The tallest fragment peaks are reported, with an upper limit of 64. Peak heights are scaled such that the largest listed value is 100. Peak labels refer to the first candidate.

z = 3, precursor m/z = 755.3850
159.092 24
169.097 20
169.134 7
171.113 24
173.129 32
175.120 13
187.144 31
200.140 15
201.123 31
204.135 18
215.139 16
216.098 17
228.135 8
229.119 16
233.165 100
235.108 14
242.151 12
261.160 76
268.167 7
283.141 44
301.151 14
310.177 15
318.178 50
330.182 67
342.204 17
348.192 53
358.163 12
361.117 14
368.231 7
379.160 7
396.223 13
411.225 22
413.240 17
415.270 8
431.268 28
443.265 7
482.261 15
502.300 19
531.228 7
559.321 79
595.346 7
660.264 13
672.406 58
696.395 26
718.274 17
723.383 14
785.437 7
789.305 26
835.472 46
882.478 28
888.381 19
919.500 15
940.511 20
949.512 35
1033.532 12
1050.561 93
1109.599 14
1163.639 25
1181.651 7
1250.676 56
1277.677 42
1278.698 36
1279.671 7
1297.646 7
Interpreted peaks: 310.177 [y2 +YK], 411.225 [y3 +T], 482.261 [y4 +A], 595.346 [y5 +L], 696.395 [y6 +T], 882.478 [y7 +W], 1109.599 [y9 +NL], 1277.677 [y11 +PA], 171.113 [b2 +AV], 531.228 [b6], 660.264 [b7 +E], 789.305 [b8 +E], 888.381 [b9 +V], 159.092 [immonium W]
Ranking:
- AVCDAAEEVVPANLWTLATYK, confident, 99%
Modified residues: none
Theoretical neutral mass: 2263.1195 Da
Share of listed intensity explained: 17%

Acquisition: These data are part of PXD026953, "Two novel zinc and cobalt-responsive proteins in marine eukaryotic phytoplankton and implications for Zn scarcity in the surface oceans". The sample: organism: Thalassiosira pseudonana; strain: CCMP1335; material: whole cells; treatment: cobalt added (no zinc); time: log phase; medium: EDTA-buffered trace metal seawater medium. Proteolytic enzyme: trypsin. Tandem mass spectra were obtained on Q Exactive.